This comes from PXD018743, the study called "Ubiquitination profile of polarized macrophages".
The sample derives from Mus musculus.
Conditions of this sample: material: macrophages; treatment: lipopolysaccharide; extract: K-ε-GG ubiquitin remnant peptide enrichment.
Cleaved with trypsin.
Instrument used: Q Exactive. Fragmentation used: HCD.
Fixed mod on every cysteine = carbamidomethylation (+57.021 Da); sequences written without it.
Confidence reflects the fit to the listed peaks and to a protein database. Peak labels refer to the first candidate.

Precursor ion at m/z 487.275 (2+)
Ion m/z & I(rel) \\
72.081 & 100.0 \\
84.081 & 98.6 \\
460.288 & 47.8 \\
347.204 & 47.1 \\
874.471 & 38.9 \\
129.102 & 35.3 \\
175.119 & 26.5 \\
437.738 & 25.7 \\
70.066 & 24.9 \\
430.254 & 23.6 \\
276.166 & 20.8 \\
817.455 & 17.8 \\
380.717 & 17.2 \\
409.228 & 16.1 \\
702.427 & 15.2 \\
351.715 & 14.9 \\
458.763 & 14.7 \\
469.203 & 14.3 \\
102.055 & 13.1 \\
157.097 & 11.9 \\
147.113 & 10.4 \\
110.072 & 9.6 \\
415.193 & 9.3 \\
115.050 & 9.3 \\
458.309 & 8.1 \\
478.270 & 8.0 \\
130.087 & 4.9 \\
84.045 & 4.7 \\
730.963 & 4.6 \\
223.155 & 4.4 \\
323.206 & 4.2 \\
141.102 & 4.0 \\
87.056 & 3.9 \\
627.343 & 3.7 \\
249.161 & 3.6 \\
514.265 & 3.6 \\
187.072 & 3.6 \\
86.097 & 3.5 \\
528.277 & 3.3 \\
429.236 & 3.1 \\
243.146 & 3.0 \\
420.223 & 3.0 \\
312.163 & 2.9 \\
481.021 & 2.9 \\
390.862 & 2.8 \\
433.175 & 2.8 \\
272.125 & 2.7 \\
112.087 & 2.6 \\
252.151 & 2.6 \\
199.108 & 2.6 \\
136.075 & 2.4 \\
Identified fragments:
72.081: imm V
86.097: imm L/I
112.087: imm R-NH3
129.102: a2
157.097: b2
175.119: y1
272.125: b3
276.166: y2
347.204: y3
351.715: y5++
409.228: y6++
415.193: int(GDK[GG])
437.738: y7++
460.288: y4
478.270: prec-H2O++
514.265: b4
528.277: int(GDK[GG]I)
627.343: b5
702.427: y5
817.455: y6
874.471: y7
Best hit: VGDK[GG]IATR (confident, 99%)
Modifications: a diglycine remnant of ubiquitin on K4; Elemental formula: C40H72N14O14; Theoretical neutral mass: 972.5352 Da; Matched intensity: 60%; Bond coverage: 7 of 7; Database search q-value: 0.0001; Measured neutral mass: 972.535 Da